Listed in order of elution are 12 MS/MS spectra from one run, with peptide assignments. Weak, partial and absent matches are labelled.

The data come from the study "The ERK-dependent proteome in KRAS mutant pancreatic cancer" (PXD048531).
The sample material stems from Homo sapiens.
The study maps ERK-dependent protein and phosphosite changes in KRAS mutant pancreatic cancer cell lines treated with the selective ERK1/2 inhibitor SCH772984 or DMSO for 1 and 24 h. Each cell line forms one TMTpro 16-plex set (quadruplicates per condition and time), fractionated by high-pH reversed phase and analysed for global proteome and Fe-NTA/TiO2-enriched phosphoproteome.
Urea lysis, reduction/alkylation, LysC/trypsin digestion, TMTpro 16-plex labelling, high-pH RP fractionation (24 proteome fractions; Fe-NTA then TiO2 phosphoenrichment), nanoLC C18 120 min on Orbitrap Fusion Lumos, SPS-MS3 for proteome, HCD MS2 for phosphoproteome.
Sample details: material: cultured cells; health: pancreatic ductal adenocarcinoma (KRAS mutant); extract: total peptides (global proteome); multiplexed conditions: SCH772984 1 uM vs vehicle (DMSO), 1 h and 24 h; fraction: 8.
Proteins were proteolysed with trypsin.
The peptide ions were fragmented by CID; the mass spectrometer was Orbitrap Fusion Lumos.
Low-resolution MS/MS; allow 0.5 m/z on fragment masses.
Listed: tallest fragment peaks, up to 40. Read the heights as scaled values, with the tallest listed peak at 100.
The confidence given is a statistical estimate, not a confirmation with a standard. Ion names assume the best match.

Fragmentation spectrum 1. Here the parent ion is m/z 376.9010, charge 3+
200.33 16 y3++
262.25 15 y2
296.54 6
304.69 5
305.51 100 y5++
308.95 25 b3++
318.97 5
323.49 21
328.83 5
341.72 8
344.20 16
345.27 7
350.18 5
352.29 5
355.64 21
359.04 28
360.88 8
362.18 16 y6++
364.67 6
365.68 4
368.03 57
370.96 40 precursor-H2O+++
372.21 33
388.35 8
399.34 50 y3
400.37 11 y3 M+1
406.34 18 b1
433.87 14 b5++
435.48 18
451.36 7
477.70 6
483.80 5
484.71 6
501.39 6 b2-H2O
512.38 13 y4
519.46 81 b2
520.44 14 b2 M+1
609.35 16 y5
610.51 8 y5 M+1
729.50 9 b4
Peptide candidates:
1. [TMTpro]-TLPLHSR isolated at M+1	near certain
Mods: a TMTpro tag on the N-terminus
Theoretical neutral mass: 1126.6783 Da
Backbone bonds with an ion: 5 of 6
Protein: Ubiquitin carboxyl-terminal hydrolase 54 (USP54, Q70EL1)
Species: Homo sapiens

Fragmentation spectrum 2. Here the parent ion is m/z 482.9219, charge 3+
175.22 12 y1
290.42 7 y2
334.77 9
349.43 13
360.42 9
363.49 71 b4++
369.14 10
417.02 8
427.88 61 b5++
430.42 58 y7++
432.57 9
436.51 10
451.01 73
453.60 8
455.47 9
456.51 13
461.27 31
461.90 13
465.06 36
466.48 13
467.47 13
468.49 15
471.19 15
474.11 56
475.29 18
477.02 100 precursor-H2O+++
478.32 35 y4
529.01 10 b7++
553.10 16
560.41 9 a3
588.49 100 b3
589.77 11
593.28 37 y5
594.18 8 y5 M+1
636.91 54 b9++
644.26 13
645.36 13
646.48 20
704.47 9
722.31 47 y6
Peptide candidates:
1. [TMTpro]-LGIHEDSTN[Deamidated]R	very likely
Mods: a TMTpro tag on the N-terminus and deamidation on N9
Theoretical neutral mass: 1445.7435 Da
Backbone bonds with an ion: 7 of 9
Protein: Heat shock protein HSP 90-beta (HSP90AB1, P08238)
Species: Homo sapiens

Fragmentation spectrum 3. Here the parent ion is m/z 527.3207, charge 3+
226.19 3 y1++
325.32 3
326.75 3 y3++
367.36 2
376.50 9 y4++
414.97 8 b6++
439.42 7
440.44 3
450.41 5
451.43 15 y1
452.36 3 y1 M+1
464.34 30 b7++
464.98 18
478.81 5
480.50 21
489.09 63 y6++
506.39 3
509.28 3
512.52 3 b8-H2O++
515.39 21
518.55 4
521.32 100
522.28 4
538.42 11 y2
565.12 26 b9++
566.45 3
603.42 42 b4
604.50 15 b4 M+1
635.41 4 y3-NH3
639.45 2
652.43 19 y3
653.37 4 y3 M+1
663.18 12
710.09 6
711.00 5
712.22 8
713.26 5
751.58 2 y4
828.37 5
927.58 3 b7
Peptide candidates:
1. [TMTpro]-AAGVPQVNSK[TMTpro] isolated at M+1	near certain
Mods: a TMTpro tag on the N-terminus and a TMTpro tag on K10
Theoretical neutral mass: 1577.9386 Da
Backbone bonds with an ion: 5 of 9
Protein: Neurabin-2 (PPP1R9B, Q96SB3)
Species: Homo sapiens

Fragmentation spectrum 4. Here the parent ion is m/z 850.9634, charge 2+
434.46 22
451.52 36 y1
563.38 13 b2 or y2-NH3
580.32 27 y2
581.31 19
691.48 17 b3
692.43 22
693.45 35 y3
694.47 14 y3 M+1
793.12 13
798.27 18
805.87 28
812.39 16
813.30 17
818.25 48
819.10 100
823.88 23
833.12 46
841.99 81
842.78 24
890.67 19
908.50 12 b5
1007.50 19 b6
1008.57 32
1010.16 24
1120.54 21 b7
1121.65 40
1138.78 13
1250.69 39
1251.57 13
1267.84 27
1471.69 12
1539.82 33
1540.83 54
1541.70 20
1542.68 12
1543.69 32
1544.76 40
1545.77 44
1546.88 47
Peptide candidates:
1. [TMTpro]-EEQGC[Carbamidomethyl]VIEK[TMTpro] isolated at M+1	near certain
Mods: a TMTpro tag on the N-terminus, carbamidomethylation on C5 and a TMTpro tag on K9
Theoretical neutral mass: 1698.9108 Da
Backbone bonds with an ion: 5 of 8
Protein: GRIP and coiled-coil domain-containing protein 2 (GCC2, Q8IWJ2)
Species: Homo sapiens

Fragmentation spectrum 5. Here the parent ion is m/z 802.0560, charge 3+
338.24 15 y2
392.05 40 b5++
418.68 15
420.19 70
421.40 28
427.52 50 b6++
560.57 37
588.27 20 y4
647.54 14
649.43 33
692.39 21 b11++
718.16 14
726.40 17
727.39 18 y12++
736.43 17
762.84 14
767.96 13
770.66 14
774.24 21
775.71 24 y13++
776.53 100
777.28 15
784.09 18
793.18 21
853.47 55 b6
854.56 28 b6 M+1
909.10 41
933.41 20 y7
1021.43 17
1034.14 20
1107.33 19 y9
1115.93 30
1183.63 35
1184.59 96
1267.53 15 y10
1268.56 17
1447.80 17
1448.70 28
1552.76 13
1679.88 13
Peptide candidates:
1. [TMTpro]-IHAVGAPSVC[Carbamidomethyl]SSC[Carbamidomethyl]GQSYYR isolated at M+1	near certain
Mods: a TMTpro tag on the N-terminus, carbamidomethylation on C10 and carbamidomethylation on C13
Theoretical neutral mass: 2402.1432 Da
Backbone bonds with an ion: 9 of 18
Protein: Zinc finger protein 787 (ZNF787, Q6DD87)
Species: Homo sapiens

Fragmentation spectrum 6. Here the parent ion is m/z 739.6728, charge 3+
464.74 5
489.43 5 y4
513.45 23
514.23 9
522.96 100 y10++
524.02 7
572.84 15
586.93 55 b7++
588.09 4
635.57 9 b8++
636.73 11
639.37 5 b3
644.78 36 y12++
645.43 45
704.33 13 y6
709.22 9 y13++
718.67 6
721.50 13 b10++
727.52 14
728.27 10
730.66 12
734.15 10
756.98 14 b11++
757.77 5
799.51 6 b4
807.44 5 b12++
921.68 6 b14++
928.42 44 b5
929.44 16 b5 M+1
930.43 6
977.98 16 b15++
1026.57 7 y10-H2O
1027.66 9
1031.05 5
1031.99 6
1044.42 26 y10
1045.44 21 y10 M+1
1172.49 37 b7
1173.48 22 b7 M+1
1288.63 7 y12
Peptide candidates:
1. [TMTpro]-C[Carbamidomethyl]SSC[Carbamidomethyl]EPFPDGATNNLSR isolated at M+1	very likely
Mods: a TMTpro tag on the N-terminus, carbamidomethylation on C1 and carbamidomethylation on C4
Theoretical neutral mass: 2214.9959 Da
Backbone bonds with an ion: 11 of 16
Protein: B-cell lymphoma/leukemia 10 (BCL10, O95999)
Species: Homo sapiens

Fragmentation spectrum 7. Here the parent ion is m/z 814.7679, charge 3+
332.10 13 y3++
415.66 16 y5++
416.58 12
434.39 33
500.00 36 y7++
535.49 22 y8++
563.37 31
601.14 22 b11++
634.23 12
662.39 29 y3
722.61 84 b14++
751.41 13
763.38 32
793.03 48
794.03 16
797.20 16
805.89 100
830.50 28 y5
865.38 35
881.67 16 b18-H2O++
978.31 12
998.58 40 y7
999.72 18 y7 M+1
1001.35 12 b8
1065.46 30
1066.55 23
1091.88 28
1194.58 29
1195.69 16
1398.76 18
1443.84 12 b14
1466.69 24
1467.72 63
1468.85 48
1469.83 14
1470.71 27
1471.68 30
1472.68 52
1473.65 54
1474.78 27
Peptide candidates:
1. [TMTpro]-DAAAGPDVGAAGDAPAPAPNK[TMTpro] isolated at M+1	very likely
Mods: a TMTpro tag on the N-terminus and a TMTpro tag on K21
Theoretical neutral mass: 2440.2843 Da
Backbone bonds with an ion: 6 of 20
Protein: Diacylglycerol O-acyltransferase 1 (DGAT1, O75907)
Species: Homo sapiens

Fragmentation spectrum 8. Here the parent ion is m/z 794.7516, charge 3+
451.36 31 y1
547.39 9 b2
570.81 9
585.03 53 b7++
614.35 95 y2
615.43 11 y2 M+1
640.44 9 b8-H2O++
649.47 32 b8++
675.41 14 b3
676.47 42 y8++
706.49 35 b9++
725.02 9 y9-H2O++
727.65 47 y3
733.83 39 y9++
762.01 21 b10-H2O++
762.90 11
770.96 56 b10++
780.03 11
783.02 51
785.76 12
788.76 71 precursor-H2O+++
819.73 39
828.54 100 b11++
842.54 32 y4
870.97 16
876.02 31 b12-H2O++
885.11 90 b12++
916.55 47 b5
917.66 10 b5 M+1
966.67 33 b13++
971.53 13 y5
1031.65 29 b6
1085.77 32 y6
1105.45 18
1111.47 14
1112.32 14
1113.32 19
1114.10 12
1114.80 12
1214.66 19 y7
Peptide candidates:
1. [TMTpro]-IEQLQN[Deamidated]HENEDIYK[TMTpro]	very likely
Mods: a TMTpro tag on the N-terminus, deamidation on N6 and a TMTpro tag on K14
Theoretical neutral mass: 2381.2360 Da
Backbone bonds with an ion: 11 of 13
Protein: Importin subunit alpha-3 (KPNA4, O00629)
Species: Homo sapiens

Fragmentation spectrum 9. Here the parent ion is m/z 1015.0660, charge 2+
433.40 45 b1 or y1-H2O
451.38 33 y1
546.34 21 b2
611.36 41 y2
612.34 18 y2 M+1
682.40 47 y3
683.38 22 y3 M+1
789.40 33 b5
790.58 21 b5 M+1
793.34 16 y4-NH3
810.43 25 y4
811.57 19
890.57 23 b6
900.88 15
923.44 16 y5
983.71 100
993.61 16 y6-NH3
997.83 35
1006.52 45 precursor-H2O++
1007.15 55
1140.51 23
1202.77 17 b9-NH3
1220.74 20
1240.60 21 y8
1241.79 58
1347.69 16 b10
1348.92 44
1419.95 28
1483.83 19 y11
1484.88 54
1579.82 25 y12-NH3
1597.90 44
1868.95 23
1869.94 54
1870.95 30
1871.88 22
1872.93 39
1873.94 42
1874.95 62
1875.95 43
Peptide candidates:
1. [TMTpro]-QIGSVTESLQAC[Carbamidomethyl]K[TMTpro]	likely
2. [TMTpro]-QIGSVTESIQAC[Carbamidomethyl]K[TMTpro]	long shot

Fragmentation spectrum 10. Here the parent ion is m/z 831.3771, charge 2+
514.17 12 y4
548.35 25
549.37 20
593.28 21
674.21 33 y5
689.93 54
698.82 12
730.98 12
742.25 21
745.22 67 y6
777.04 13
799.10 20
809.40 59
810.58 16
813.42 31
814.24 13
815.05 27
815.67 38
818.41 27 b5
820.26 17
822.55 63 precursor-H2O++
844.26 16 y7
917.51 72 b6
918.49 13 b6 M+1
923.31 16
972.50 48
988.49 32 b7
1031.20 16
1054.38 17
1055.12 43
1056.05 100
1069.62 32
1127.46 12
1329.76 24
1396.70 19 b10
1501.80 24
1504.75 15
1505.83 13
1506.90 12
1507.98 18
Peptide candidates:
1. [TMTpro]-EDPTAVAC[Carbamidomethyl]TFSC[Carbamidomethyl]	near certain
Mods: a TMTpro tag on the N-terminus, carbamidomethylation on C8 and carbamidomethylation on C12
Theoretical neutral mass: 1660.7397 Da
Backbone bonds with an ion: 5 of 11
Protein: Coatomer subunit gamma-1 (COPG1, Q9Y678)
Species: Homo sapiens

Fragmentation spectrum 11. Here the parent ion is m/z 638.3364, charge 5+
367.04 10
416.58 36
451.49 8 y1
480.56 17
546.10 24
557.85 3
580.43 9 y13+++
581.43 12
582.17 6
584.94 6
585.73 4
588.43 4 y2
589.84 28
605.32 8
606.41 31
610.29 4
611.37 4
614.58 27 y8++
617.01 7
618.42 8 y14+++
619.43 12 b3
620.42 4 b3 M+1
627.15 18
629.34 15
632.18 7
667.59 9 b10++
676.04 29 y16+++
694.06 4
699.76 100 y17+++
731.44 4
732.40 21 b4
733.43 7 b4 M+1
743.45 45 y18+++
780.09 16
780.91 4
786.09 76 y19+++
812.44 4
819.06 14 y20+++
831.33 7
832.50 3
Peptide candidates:
1. [TMTpro]-ENALVQMADGNQAQLAMSHLNGHK[TMTpro] isolated at M+2	very likely
Mods: a TMTpro tag on the N-terminus and a TMTpro tag on K24
Theoretical neutral mass: 3184.6367 Da
Backbone bonds with an ion: 11 of 23
Protein: Polypyrimidine tract-binding protein 1 (PTBP1, P26599)
Species: Homo sapiens

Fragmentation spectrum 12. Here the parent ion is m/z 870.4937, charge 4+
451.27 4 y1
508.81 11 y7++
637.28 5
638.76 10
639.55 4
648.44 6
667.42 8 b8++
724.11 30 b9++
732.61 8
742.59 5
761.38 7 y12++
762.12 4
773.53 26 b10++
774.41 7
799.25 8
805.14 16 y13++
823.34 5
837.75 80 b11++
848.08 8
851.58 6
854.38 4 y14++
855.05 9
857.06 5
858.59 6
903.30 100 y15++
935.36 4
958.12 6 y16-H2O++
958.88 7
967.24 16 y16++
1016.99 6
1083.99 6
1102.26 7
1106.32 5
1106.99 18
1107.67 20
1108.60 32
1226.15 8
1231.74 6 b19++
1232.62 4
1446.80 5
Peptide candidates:
1. [TMTpro]-LIRPEYAWIVQPVSGAVYDRPGASPK[TMTpro] isolated at M+1	very likely
Mods: a TMTpro tag on the N-terminus and a TMTpro tag on K26
Theoretical neutral mass: 3476.9429 Da
Backbone bonds with an ion: 9 of 25
Protein: Nuclear pore complex protein Nup160 (NUP160, Q12769)
Species: Homo sapiens